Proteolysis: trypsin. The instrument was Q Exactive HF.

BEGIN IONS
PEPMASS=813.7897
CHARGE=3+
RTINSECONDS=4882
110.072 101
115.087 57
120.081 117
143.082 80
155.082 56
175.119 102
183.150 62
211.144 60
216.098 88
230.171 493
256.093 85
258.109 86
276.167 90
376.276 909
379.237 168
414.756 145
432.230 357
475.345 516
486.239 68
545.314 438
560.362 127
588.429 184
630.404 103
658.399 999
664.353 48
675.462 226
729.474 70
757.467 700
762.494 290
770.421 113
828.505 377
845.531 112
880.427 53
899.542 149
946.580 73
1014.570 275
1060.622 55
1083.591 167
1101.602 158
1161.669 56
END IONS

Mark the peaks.
y1: 376.276
y2: 475.345
y3: 588.429
y4: 675.462
y5: 762.494
b2: 432.230
b3: 545.314
b4: 658.399
b5: 757.467
b6: 828.505
b7: 899.542
b8: 1014.570
b9: 1101.602
y6-CH4SO: 845.531
y7-CH4SO: 946.580
y8-CH4SO: 1060.622
y9-CH4SO: 1161.669
b9-H2O: 1083.591
a4: 630.404
a5: 729.474
internal AA-CO: 115.087
internal AA: 143.082
internal TN: 216.098
internal AAD: 258.109
whole tag: 230.171

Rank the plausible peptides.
{"[+229.1629]-SDLLVAADSITNTM[+15.9949]SSLVK[+229.1629]": 0.99}

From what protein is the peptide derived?
Dystrobrevin alpha (Dtna, Q9D2N4), residues 619 to 637.

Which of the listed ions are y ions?
y1, y2, y3, y4 and y5.

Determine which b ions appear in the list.
b2, b3, b4, b5, b6, b7, b8 and b9.